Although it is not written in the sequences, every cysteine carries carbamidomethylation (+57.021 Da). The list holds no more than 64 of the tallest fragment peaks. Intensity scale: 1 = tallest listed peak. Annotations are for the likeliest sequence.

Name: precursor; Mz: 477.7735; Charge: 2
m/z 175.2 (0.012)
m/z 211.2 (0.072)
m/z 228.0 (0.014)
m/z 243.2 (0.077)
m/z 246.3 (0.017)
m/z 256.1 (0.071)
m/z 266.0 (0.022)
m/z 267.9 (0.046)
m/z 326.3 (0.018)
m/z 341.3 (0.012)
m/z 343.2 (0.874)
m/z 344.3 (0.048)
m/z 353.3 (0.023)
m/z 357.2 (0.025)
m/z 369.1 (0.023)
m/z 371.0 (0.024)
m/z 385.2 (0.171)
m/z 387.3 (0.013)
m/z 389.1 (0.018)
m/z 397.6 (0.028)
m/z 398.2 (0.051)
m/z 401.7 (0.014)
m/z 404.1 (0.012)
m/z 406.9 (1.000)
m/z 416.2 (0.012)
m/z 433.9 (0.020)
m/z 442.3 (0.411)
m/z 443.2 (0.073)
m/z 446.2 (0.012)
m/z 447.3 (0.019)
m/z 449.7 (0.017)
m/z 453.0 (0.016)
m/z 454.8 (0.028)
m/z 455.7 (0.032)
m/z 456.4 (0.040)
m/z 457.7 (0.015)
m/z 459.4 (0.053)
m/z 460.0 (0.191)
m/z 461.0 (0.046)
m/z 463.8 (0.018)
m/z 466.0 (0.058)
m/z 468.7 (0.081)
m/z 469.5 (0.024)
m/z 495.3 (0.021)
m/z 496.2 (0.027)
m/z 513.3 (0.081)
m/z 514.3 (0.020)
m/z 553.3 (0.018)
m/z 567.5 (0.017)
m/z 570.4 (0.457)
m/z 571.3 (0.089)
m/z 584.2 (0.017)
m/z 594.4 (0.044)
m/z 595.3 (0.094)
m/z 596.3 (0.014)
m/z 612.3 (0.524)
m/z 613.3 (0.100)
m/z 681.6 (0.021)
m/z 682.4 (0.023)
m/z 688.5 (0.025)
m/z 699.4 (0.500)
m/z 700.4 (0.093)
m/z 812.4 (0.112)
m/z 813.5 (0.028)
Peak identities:
- 343.2: y3 +PAR
- 442.3: y4 +V
- 570.4: y5 +Q
- 699.4: y6 +E
- 812.4: y7 +I
- 406.9: y7 2+
- 256.1: b3 +AAI
- 385.2: b4 +E
- 513.3: b5 +Q
- 612.3: b6 +V
- 682.4: y6-NH3
- 495.3: b5-H2O
- 496.2: b5-NH3
- 594.4: b6-H2O
- 595.3: b6-NH3
- 357.2: a4
- 468.7: precursor-H2O 2+
- 443.2: y4 iso1
- 514.3: b5 iso1
- 571.3: y5 iso1
- 596.3: b6-NH3 iso1
- 613.3: b6 iso1
- 700.4: y6 iso1
- 813.5: y7 iso1
Possible peptides:
1. AAIEQVPAR (prob. 0.99)
Molecular formula: C41H71N13O13
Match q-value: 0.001
Neutral mass: 953.532 Da

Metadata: Species: Trypanosoma brucei. The study examines whether the Trypanosoma brucei zinc-finger protein UMSBP2 acts as a chromatin remodeler. Proteins binding UMSBP2 were captured from cell lysate on an affinity column carrying UMSBP2, eluted with high salt, separated by SDS-PAGE, and gel bands were identified by LC-MS/MS. Experimental condition: material: cell lysate; treatment: affinity pull-down with TbUMSBP2 bait; extract: high-salt eluate, SDS-PAGE gel band, tryptic digest. The protein sample was treated with trypsin for digestion. Recorded with CID fragmentation (instrument: LTQ Orbitrap). Fragment masses are of low resolution, good to about 0.5 m/z.